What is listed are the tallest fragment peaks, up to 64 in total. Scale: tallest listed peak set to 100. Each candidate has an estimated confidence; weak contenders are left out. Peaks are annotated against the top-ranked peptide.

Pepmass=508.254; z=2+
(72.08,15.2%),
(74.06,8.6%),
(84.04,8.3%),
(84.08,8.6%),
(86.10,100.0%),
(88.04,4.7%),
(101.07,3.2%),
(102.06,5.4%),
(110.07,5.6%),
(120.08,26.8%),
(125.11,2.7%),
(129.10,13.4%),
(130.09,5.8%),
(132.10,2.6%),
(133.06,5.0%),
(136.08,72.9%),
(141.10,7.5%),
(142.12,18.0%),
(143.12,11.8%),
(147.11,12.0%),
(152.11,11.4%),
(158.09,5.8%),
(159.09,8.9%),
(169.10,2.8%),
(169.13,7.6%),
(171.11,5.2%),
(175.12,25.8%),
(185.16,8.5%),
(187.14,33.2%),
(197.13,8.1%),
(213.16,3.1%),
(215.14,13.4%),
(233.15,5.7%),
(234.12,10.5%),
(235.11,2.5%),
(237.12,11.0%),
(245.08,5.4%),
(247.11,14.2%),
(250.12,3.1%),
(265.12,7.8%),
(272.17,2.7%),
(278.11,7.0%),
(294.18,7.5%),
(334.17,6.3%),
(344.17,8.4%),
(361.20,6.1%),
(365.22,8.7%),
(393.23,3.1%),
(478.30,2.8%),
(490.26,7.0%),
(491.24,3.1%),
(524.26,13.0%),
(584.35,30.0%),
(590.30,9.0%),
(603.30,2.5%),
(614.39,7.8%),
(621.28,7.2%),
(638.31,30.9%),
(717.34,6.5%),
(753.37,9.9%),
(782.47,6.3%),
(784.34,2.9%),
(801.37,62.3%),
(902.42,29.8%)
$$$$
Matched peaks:
- 74.06: imm(T)
- 86.10: imm(L/I)
- 136.08: imm(Y)
- 158.09: y1-NH3
- 159.09: imm(W)
- 175.12: y1
- 187.14: a2
- 197.13: b2-H2O
- 215.14: b2
- 237.12: internal TY-CO
- 247.11: internal TY-H2O
- 250.12: internal YN-CO
- 265.12: internal TY
- 278.11: internal YN
- 344.17: y2-NH3
- 361.20: y2
- 524.26: y3
- 621.28: y4-NH3
- 638.31: y4
- 784.34: y5-NH3
- 801.37: y5
- 902.42: y6
Candidate: LTYNYWR, 0.99
Modifications: none; Formula: C49H66N12O12; Calculated mass: 1014.4923 Da; Share of listed intensity explained: 59%; Cleavages seen: 6 of 6; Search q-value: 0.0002; Source protein: DUF1295-domain-containing protein (SMACR_00167, A0A8S8ZFG2); Species: Sordaria macrospora; Order not fixed by the main ion series: none

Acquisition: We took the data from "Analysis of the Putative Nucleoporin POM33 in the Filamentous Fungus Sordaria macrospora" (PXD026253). Sample: Sordaria macrospora. Protein cleavage by trypsin. For these measurements the instrument was Q Exactive HF. Multiply charged fragments may be listed at their singly charged m/z, since the data were charge-deconvoluted.